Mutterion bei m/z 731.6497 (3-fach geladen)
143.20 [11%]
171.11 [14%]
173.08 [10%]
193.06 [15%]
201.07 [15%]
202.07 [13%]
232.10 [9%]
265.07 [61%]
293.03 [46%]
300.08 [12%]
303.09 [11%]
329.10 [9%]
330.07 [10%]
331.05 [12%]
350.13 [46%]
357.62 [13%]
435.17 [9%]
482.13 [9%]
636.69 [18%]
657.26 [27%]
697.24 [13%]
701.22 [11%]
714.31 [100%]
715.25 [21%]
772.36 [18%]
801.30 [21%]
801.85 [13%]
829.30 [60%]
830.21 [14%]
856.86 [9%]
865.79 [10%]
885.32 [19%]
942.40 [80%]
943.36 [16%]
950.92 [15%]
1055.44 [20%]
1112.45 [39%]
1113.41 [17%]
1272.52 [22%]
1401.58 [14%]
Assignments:
y2: 232.10
a2: 265.07
b2: 293.03
y5(2+): 329.10
b3: 350.13
y6(2+): 357.62
a4: 435.17
y11(2+): 636.69
y5: 657.26
y6-17: 697.24
y12(2+): 701.22
y6: 714.31
y6 iso1: 715.25
y14(2+): 801.30
y7: 829.30
y7 iso1: 830.21
y15-18(2+): 856.86
y15(2+): 865.79
y8: 942.40
y8 iso1: 943.36
y17(2+): 950.92
y9: 1055.44
y10: 1112.45
y10 iso1: 1113.41
y11: 1272.52
y12: 1401.58
Proposed peptide: YEGLEAEEC[+57.0215]GILDGC[+57.0215]AH[+57.0215]GR
Match probability: 0.70
Not ruled out: something else (confidence 0.30)
Observed mass: 2191.927 Da

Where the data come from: Digestion protease: trypsin. Precursors were fragmented using HCD. Fragment masses are of low resolution, good to about 0.5 m/z.